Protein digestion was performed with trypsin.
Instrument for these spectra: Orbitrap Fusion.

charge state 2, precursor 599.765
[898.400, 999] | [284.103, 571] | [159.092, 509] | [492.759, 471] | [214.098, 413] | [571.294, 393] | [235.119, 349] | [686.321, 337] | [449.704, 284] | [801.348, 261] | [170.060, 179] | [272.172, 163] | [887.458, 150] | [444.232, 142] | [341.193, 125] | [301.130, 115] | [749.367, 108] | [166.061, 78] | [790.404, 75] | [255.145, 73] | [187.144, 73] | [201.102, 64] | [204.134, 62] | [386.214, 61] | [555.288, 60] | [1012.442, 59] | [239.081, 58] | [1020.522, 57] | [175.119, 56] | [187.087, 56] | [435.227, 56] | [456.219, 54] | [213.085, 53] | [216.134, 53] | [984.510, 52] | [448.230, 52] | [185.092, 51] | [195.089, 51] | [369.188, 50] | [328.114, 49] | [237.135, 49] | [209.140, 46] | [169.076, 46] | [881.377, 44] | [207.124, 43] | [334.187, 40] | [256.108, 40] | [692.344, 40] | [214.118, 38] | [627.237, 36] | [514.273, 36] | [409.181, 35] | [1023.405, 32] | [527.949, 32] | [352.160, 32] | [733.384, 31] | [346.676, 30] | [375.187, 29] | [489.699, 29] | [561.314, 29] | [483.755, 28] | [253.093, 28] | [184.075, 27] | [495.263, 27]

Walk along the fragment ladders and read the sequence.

The 2+ precursor ion, m/z 599.765, has neutral mass 1197.515 Da.

y ladder, read from the C-terminal end, beginning with water plus a proton (19.018):
y1 175.119: +156.101 = R
y2 272.172: +97.053 = P
y3 386.214: +114.042 = N
y4 514.273: +128.059 = Q
y5 571.294: +57.021 = G
y6 686.321: +115.027 = D
y7 801.348: +115.027 = D
y8 898.400: +97.052 = P
y9 1012.442: +114.042 = N
From the end of the y ladder to the whole peptide (MH+): 186.08 = W

WNPDDGQNPR, calculated mass 1197.516 Da, is the peptide that was matched.

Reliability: near certain
Peaks accounted for: y8 (898.400) | b2-NH3 (284.103) | imm(W) (159.092) | y5 (571.294) | y6 (686.321) | y8^2 (449.704) | y7 (801.348) | y2 (272.172) | b2 (301.130) | y2-NH3 (255.145) | y3 (386.214) | y9 (1012.442) | y1 (175.119) | internal-PD (213.085) | internal-PD-CO (185.092) | y3-NH3 (369.188) | internal-PDD (328.114) | y8-NH3 (881.377) | internal-PDDGQN (627.237) | y4 (514.273)
Further peaks fit a co-eluting peptide: SKPHVNIGTIGHVDHGK, 3+, precursor 599.32. Ions: y2 (204.134) | b2 (216.134) | y3 (341.193) | y4 (456.219) | y5 (555.288) | y6 (692.344) | y7 (749.367) | y10 (1020.522)